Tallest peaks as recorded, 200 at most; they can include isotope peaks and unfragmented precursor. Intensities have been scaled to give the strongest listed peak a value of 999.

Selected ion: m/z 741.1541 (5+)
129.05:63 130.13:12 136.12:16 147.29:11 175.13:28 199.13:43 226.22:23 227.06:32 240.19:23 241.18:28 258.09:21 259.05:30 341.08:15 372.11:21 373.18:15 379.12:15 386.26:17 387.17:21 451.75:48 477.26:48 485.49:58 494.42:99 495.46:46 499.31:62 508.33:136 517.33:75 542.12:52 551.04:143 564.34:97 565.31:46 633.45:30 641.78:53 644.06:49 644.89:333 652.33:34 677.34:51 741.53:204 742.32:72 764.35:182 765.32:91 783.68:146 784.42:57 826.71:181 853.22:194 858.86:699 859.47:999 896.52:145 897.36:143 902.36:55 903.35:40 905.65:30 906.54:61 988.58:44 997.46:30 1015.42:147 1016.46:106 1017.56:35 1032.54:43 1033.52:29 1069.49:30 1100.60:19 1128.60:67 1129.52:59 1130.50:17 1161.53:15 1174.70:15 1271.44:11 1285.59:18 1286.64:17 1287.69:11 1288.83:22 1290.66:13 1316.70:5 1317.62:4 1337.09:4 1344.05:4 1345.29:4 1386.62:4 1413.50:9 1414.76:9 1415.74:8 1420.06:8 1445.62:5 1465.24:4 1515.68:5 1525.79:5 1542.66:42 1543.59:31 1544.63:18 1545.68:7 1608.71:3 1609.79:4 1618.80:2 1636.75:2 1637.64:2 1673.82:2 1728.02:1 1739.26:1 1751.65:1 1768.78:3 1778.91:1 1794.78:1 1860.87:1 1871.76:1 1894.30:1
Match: KEKEEEELLPESERPEMLSEQEHMSISGSSAR
Confidence in the match: 99%
Chemical formula: C152H249N43O60S2
Precursor mass error: +3.9 ppm
Cleavages seen: 14 of 31
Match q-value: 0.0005
Observed mass: 3700.734 Da
Peak assignments:
175.13  y1
477.26  y5
564.34  y6
677.34  y7
764.35  y8
1032.54  y10
988.58  y18++
783.68  y21+++
826.71  y22+++
858.86  y23+++
896.52  y24+++
258.09  b2
387.17  b6++
902.36  b7
451.75  b7++
508.33  b8++
1128.60  b9
240.19  b2-H2O
241.18  b2-NH3
997.46  b8-H2O
1015.42  b8 or y10-NH3
565.31  y6 isotope
765.32  y8 isotope
903.35  b7 isotope
1129.52  b9 isotope

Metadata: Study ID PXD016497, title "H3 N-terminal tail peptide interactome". Organism(s): Xenopus laevis. Conditions of this sample: material: egg extract; extract: biotinylated H3.3 N-terminal tail peptide pull-down, streptavidin beads. Enzymatic digestion was performed using trypsin. MS2 spectra: HCD, acquired on Orbitrap Fusion. Fragment tolerance: 0.5 m/z.